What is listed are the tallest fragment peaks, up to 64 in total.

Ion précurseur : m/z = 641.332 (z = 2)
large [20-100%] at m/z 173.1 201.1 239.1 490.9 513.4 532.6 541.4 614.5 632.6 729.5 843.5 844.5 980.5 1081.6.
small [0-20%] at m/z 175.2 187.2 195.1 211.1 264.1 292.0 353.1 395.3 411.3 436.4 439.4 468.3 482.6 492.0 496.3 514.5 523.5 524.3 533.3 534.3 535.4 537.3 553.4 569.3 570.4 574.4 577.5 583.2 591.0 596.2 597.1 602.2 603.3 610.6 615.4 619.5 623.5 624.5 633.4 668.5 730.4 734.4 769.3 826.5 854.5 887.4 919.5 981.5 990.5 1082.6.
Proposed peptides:
  TVTHNDTPQIR	0.99
Chemical formula: C53H88N18O19; Share of listed intensity explained: 73%; Observed mass: 1280.649 Da; Specificity: one end was not made by the enzyme
Assignments:
a2: 173.1
y1: 175.2
b2: 201.1
a4: 411.3
b4: 439.4
y8++: 490.9
y4-NH3: 496.3
y4: 513.4
y4 isotope: 514.5
y9-H2O++: 532.6
b5-H2O: 535.4
y9++: 541.4
b5: 553.4
y10++: 591.0
y5: 614.5
y5 isotope: 615.4
precursor-H2O++: 632.6
b6: 668.5
y6: 729.5
y6 isotope: 730.4
b7: 769.3
y7-NH3: 826.5
y7: 843.5
y7 isotope: 844.5
y8: 980.5
y8 isotope: 981.5
y9: 1081.6
y9 isotope: 1082.6

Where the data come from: Experimental condition: organism: enrichment culture (Acetobacterium wieringae and Comamonas sp.); material: cells; medium: H2/bicarbonate minimal medium; treatment: isoprene; time: 10 days. The proteins underwent trypsin digestion. These are HCD spectra acquired on Orbitrap Fusion Lumos. Fragment tolerance: 0.5 m/z.